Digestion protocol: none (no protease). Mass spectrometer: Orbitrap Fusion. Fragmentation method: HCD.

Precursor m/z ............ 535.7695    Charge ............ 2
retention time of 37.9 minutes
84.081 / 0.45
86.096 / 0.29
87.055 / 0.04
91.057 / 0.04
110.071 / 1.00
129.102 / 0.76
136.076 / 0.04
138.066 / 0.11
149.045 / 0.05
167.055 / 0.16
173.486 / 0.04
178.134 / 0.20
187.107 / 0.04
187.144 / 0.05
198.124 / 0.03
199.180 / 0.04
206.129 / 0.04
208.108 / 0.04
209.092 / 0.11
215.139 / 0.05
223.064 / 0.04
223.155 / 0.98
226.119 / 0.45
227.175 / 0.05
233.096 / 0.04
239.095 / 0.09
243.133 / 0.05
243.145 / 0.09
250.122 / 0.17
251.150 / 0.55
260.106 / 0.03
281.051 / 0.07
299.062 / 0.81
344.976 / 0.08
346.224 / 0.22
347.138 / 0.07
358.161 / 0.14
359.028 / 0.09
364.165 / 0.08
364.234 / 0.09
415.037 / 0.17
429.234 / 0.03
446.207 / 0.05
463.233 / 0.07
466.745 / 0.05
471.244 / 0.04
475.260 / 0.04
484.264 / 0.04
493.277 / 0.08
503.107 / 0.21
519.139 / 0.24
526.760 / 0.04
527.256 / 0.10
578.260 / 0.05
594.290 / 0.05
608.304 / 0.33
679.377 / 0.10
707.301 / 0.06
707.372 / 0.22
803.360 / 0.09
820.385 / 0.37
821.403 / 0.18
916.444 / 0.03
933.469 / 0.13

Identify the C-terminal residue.
Cysteine, written C.

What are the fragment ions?
250.122 = y(2); 364.165 = y(3); 463.233 = y(4); 578.260 = y(5); 707.301 = y(6); 820.385 = y(7); 933.469 = y(8); 251.150 = b(2); 364.234 = b(3); 493.277 = b(4); 608.304 = b(5); 707.372 = b(6); 475.260 = b(8)^2; 233.096 = y(2)-17; 347.138 = y(3)-17; 446.207 = y(4)-17; 803.360 = y(7)-17; 916.444 = y(8)-17; 346.224 = b(3)-18; 466.745 = b(8)-17^2; 223.155 = a(2); 679.377 = a(6); 526.760 = precursor-18^2; 527.256 = precursor-17^2; 199.180 = internal IL-28; 215.139 = internal LE-28; 227.175 = internal IL; 243.133 = internal LE; 243.145 = internal NK; 358.161 = internal LED; 471.244 = internal ILED; 84.081 = immonium K-17; 86.096 = immonium L/I; 87.055 = immonium N; 110.071 = immonium H

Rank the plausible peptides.
HILEDVNKC
How sure: near certain, 99%